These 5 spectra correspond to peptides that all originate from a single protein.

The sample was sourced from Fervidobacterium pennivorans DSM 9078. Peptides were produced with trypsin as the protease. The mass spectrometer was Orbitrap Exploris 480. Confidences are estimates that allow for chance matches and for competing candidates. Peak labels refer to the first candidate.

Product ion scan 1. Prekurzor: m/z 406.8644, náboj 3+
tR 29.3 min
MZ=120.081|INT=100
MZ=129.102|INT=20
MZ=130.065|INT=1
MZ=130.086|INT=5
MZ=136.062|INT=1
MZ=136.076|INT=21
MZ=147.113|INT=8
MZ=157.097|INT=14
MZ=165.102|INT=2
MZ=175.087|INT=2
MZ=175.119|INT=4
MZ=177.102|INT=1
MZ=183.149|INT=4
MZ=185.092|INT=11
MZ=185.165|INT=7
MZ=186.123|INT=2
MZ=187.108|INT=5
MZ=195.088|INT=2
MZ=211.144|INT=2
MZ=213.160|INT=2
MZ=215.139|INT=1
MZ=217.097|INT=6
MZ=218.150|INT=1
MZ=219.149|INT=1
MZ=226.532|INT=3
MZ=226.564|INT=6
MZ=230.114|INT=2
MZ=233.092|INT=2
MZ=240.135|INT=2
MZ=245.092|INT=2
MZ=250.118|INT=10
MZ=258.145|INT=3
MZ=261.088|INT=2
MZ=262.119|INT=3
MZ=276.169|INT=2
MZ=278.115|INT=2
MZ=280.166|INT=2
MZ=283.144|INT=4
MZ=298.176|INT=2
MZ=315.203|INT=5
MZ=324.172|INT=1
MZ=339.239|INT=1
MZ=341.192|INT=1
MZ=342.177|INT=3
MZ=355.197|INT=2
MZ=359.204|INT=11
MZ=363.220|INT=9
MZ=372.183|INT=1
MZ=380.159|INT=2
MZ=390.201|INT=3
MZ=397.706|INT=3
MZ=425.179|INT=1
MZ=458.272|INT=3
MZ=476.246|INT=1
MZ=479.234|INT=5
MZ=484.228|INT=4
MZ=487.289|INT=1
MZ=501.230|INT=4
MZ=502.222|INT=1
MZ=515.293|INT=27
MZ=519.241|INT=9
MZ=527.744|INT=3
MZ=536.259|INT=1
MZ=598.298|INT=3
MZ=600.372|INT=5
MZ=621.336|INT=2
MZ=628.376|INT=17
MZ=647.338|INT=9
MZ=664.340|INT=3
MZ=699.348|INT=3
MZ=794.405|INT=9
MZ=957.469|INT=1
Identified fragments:
147.113  y1
390.201  y3
519.241  y4
647.338  y5
324.172  y5++
794.405  y6
397.706  y6++
957.469  y7
479.234  y7++
536.259  y8++
262.119  b2
425.179  b3
129.102  y1-H2O
130.086  y1-NH3
258.145  y2-H2O
501.230  y4-H2O
245.092  b2-NH3
250.118  int NY-CO
276.169  int FK
278.115  int NY
120.081  F immonium
136.076  Y immonium
Possible sequences:
1) FNYFKENEK (high)

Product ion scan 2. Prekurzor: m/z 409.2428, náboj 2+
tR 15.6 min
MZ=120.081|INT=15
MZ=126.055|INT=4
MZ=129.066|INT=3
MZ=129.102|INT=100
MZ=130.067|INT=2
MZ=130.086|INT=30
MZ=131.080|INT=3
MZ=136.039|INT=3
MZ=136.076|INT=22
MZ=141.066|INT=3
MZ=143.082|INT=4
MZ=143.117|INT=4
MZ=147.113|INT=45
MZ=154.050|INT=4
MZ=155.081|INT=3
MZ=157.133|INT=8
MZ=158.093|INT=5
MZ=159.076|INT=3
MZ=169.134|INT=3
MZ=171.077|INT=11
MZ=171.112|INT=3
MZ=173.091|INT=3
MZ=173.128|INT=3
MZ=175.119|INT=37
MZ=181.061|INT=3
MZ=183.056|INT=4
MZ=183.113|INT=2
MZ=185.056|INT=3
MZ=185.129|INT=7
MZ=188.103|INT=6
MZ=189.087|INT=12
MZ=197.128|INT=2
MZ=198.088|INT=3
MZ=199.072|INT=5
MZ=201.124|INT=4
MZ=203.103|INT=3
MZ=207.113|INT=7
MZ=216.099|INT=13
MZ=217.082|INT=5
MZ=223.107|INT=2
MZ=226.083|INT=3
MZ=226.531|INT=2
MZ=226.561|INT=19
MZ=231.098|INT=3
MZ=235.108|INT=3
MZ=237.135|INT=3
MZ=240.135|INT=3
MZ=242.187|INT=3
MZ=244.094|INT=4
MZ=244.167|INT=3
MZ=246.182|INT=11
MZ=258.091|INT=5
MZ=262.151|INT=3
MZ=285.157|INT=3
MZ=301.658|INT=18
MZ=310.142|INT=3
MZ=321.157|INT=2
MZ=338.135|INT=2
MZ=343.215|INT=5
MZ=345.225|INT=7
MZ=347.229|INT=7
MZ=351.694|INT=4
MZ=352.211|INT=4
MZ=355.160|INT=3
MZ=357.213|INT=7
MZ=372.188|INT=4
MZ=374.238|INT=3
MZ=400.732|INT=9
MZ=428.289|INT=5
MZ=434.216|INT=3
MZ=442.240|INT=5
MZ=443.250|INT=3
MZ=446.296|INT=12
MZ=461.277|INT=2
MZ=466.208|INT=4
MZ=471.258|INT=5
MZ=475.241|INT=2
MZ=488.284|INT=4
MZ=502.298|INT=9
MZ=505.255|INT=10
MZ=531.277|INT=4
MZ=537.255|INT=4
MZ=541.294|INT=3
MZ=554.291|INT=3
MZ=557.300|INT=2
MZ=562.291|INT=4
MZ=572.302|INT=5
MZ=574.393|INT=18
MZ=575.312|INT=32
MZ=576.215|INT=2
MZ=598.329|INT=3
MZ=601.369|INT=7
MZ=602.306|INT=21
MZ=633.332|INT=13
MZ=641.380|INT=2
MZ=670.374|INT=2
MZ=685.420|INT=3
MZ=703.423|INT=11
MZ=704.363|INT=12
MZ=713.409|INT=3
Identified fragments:
147.113  y1
246.182  y2
347.229  y3
446.296  y4
574.393  y5
703.423  y6
244.094  b2
372.188  b3
471.258  b4
572.302  b5
129.102  y1-H2O
130.086  y1-NH3
428.289  y4-H2O
685.420  y6-H2O
343.215  y6-H2O++
226.083  b2-H2O
355.160  b3-NH3
554.291  b5-H2O
216.099  a2
400.732  parent-NH3++
357.213  int EKV
Possible sequences:
1) NEKVTVK (high)

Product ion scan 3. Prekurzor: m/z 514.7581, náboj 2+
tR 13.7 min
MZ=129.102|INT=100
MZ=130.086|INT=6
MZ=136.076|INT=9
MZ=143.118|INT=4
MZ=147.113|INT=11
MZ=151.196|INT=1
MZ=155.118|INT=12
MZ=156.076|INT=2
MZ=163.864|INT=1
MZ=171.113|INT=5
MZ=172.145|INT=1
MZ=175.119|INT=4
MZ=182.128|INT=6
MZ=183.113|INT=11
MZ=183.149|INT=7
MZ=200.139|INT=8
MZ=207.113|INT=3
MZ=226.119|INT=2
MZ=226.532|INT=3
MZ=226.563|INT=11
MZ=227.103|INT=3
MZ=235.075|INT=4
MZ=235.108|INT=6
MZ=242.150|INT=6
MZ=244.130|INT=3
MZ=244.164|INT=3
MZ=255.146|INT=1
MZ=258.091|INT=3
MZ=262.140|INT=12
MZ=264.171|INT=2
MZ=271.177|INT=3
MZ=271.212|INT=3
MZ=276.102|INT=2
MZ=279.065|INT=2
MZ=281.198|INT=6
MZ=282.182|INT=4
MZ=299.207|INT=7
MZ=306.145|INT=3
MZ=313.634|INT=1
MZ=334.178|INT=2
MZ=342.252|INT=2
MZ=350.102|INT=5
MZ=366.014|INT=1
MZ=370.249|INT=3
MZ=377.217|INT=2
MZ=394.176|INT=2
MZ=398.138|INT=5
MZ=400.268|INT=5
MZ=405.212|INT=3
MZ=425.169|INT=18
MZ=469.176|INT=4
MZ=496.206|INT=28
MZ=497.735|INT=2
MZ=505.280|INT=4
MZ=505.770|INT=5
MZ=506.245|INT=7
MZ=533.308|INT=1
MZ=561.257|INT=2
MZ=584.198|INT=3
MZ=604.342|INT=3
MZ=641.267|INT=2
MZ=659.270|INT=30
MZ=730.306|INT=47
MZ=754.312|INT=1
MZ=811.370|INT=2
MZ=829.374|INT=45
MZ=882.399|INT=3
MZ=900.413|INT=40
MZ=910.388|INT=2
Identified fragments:
147.113  y1
262.140  y2
425.169  y3
496.206  y4
659.270  y5
730.306  y6
829.374  y7
900.413  y8
200.139  b2
299.207  b3
370.249  b4
533.308  b5
604.342  b6
882.399  b8
129.102  y1-H2O
130.086  y1-NH3
244.130  y2-H2O
811.370  y7-H2O
182.128  b2-H2O
183.113  b2-NH3
281.198  b3-H2O
282.182  b3-NH3
172.145  a2
271.212  a3
342.252  a4
506.245  parent-NH3++
143.118  int AV-CO
171.113  int AV
207.113  int AY-CO
235.075  int AM[Dioxidation]
235.108  int AY
242.150  int AVA
279.065  int M[Dioxidation]D
306.145  int AYA
334.178  int VAY
350.102  int AM[Dioxidation]D
398.138  int YAM[Dioxidation]
405.212  int AVAY
469.176  int AYAM[Dioxidation]
136.076  Y immonium
Possible sequences:
1) KAVAYAM[Dioxidation]DK (fairly high)

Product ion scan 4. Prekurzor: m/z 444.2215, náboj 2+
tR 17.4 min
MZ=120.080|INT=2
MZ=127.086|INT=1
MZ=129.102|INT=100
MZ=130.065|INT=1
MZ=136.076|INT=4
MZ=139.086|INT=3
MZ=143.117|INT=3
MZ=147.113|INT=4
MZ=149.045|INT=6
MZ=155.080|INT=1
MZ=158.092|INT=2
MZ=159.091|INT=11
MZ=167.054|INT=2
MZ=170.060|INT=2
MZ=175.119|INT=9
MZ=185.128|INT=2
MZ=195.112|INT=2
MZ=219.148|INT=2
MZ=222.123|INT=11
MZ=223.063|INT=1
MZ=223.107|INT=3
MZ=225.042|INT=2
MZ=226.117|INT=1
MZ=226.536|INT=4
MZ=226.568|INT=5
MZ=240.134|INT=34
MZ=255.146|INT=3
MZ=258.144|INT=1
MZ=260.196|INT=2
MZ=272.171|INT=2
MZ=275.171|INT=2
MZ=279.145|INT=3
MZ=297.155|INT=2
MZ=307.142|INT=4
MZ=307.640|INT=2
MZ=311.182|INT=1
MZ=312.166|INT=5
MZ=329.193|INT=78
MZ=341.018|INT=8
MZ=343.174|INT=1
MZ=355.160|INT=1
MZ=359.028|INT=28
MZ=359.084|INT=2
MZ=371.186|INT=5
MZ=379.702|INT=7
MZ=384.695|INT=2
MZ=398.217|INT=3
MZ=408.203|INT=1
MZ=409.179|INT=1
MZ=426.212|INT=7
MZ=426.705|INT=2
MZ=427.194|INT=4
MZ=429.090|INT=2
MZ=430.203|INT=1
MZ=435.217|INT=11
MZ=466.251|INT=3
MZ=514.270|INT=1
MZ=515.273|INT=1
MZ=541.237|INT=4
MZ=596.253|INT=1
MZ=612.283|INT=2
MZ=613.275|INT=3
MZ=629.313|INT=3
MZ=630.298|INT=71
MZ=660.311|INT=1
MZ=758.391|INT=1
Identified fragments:
175.119  y1
272.171  y2
329.193  y3
630.298  y5
758.391  y6
379.702  y6++
258.144  b2
158.092  y1-NH3
255.146  y2-NH3
311.182  y3-H2O
312.166  y3-NH3
612.283  y5-H2O
613.275  y5-NH3
307.142  y5-NH3++
371.186  y6-NH3++
240.134  b2-H2O
426.212  b3-H2O
427.194  b3-NH3
541.237  b4-H2O
435.217  parent-H2O++
127.086  int GP-CO
155.080  int GP
159.091  W immonium
Possible sequences:
1) EKWDGPR (high)

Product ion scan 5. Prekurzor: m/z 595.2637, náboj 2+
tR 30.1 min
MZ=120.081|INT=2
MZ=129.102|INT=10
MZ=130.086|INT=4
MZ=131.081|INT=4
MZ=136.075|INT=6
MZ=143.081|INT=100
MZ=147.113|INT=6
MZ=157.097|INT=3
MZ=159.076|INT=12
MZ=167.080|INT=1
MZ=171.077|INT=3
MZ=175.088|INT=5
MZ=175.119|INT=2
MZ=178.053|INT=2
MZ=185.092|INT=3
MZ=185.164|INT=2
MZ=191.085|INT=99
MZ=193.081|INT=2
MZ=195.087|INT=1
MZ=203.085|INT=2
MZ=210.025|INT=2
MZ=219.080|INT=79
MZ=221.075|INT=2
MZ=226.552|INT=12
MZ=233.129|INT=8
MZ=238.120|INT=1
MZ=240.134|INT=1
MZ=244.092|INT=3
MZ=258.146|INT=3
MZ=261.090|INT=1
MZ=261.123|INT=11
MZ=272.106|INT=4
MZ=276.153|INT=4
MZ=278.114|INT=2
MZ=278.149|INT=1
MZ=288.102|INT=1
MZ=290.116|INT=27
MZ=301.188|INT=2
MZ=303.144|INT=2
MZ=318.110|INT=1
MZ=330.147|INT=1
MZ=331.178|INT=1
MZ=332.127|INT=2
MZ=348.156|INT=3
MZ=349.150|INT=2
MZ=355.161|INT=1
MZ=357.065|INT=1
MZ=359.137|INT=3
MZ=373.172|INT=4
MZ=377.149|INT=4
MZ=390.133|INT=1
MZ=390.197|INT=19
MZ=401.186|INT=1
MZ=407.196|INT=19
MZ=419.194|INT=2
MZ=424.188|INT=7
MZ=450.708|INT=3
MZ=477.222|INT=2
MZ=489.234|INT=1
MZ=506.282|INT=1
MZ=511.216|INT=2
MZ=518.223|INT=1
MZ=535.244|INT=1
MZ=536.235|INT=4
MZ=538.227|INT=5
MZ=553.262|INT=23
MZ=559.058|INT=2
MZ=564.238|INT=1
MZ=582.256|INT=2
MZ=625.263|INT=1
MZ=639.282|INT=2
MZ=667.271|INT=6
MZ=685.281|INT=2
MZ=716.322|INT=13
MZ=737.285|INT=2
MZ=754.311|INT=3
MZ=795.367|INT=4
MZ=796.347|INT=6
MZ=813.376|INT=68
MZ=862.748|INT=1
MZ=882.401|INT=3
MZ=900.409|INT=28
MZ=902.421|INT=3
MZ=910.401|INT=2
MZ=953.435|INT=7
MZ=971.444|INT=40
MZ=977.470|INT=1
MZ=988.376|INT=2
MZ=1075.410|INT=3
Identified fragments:
147.113  y1
276.153  y2
390.197  y3
553.262  y4
716.322  y5
813.376  y6
407.196  y6++
900.409  y7
450.708  y7++
971.444  y8
219.080  b2
290.116  b3
377.149  b4
129.102  y1-H2O
130.086  y1-NH3
258.146  y2-H2O
373.172  y3-NH3
536.235  y4-NH3
795.367  y6-H2O
796.347  y6-NH3
882.401  y7-H2O
953.435  y8-H2O
477.222  y8-H2O++
272.106  b3-H2O
359.137  b4-H2O
191.085  a2
131.081  int AS-CO
157.097  int SP-CO
159.076  int AS
167.080  int SP-H2O
175.088  int MA-CO
185.092  int SP
203.085  int MA
233.129  int PY-CO
244.092  int NE
261.123  int PY
278.114  int YN
330.147  int SPY-H2O
348.156  int SPY
419.194  int ASPY
424.188  int PYY
511.216  int SPYY
538.227  int PYYN
667.271  int PYYNE
136.075  Y immonium
Possible sequences:
1) SMASPYYNEK (high)

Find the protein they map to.
ABC-type dipeptide transport system, periplasmic component (Ferpe_1837, H9UEE5).

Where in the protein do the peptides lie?
EKWDGPR (85-91), FNYFKENEK (280-288), KAVAYAMDK (328-336), SMASPYYNEK (356-365), NEKVTVK (363-369).

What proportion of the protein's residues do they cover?
In residues: 39 of 577, or 7%.